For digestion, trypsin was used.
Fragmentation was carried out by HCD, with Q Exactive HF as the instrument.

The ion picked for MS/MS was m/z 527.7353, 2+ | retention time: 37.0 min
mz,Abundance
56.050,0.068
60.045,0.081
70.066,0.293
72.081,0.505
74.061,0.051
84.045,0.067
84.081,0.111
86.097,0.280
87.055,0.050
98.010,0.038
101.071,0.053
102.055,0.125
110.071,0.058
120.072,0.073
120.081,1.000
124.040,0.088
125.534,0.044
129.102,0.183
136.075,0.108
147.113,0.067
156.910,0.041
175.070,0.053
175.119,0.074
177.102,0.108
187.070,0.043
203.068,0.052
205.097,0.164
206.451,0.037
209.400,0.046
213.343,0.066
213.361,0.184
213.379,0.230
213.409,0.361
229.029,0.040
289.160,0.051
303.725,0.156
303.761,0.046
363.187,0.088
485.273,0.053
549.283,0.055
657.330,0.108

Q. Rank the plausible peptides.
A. FGEGDM(ox)INR (0.98)

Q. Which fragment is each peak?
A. 120.081: immonium F, 86.097: immonium L/I, 205.097: b2, 102.055: immonium E, 657.330: y6-CH4SO, 177.102: a2, 175.119: y1, 84.045: immonium E-H2O, 549.283: y4, 289.160: y2, 87.055: immonium N

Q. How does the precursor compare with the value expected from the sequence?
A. m/z (calc) = 527.7347; error = +1.0 ppm.